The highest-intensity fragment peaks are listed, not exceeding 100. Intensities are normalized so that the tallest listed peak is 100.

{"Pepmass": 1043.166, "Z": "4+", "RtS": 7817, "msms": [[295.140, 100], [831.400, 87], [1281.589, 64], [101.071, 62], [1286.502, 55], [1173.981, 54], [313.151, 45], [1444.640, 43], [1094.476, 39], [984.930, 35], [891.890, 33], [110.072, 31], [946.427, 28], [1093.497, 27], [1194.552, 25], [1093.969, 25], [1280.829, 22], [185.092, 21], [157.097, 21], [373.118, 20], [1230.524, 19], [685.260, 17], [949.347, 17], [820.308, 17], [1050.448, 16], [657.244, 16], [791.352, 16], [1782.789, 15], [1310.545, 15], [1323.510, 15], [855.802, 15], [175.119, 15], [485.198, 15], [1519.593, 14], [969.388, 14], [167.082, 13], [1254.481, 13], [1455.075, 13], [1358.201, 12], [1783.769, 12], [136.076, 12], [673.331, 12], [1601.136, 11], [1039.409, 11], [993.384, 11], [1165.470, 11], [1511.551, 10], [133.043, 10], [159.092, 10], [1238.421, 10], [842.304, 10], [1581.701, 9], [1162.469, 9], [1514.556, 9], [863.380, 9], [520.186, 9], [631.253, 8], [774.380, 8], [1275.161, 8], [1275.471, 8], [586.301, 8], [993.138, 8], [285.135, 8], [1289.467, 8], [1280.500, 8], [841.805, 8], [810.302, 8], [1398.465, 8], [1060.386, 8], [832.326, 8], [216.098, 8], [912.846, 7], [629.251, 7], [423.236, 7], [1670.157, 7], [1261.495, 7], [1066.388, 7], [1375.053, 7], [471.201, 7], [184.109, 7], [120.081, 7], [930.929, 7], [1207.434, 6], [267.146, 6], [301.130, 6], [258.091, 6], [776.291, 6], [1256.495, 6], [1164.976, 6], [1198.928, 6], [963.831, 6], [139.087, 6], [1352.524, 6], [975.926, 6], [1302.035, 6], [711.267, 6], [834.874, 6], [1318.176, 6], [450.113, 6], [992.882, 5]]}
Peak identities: 175.12 -> y1 +R | 423.24 -> y3 +TF | 586.30 -> y4 +Y | 673.33 -> y5 +S | 774.38 -> y6 +T | 831.40 -> y7 +G | 946.43 -> y8 +D | 1093.50 -> y9 +F | 1194.55 -> y10 +T | 1281.59 -> y11 +S | 1444.64 -> y12 +Y | 1581.70 -> y13 +H | 791.35 -> y13++ | 834.87 -> y14++ +S | 863.38 -> y15++ +G | 1782.79 -> y16 +G | 891.89 -> y16++ | 984.93 -> y17++ +W | 1050.45 -> y18++ +M | 1093.97 -> y19++ +S | 1173.98 -> y20++ +C(cam) | 1230.52 -> y21++ +I | 1310.55 -> y22++ +C(cam) | 1375.05 -> y23++ +E | 1455.08 -> y24++ +C(cam) | 1519.59 -> y25++ +E | 1601.14 -> y26++ +Y | 1162.47 -> y28+++ +FH | 1286.50 -> y31+++ +PC(cam)D | 1358.20 -> y33+++ +SQ | 185.09 -> b2 +PS | 313.15 -> b3 +Q | 685.26 -> b6 +PC(cam)D | 832.33 -> b7 +F | 969.39 -> b8 +H | 485.20 -> b8++ | 1261.50 -> b10 +YE | 631.25 -> b10++ | 711.27 -> b11++ +C(cam) | 855.80 -> b13++ +EC(cam) | 975.93 -> y17-H2O++ | 1164.98 -> y20-H2O++ | 1165.47 -> y20-NH3++ | 1302.04 -> y22-NH3++ | 167.08 -> b2-H2O | 295.14 -> b3-H2O | 157.10 -> a2 | 216.10 -> SQ internal | 258.09 -> PC(cam) internal | 285.14 -> FH internal | 301.13 -> HY internal | 373.12 -> PC(cam)D internal | 450.11 -> C(cam)EC(cam) internal | 520.19 -> PC(cam)DF internal | 657.24 -> PC(cam)DFH internal | 820.31 -> PC(cam)DFHY internal | 101.07 -> immonium Q | 110.07 -> immonium H | 120.08 -> immonium F | 133.04 -> immonium C(cam) | 136.08 -> immonium Y | 159.09 -> immonium W | 1094.48 -> y19++ M+1
Candidates, best first:
1. PSQPC(cam)DFHYEC(cam)EC(cam)IC(cam)SMWGGSHYSTFDGTSYTFR (99%)
Mods: carbamidomethylation on C5, carbamidomethylation on C11, carbamidomethylation on C13 and carbamidomethylation on C15
Formula: C180H245N47O59S5
Backbone bonds with an ion: 30 of 33
Source protein: Mucin-5B (MUC5B, Q9HC84)
Taxon: Homo sapiens
Neutral mass: 4168.635 Da
Residues the ladder does not order: P4-D6, T32-F33

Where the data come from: Sampled organism(s): Homo sapiens. Sample details: material: stimulated saliva; extract: LysC and trypsin digest; method: nano-LC C18 reversed phase, Q Exactive HF, top12 DDA HCD. The peptide ions were fragmented by HCD.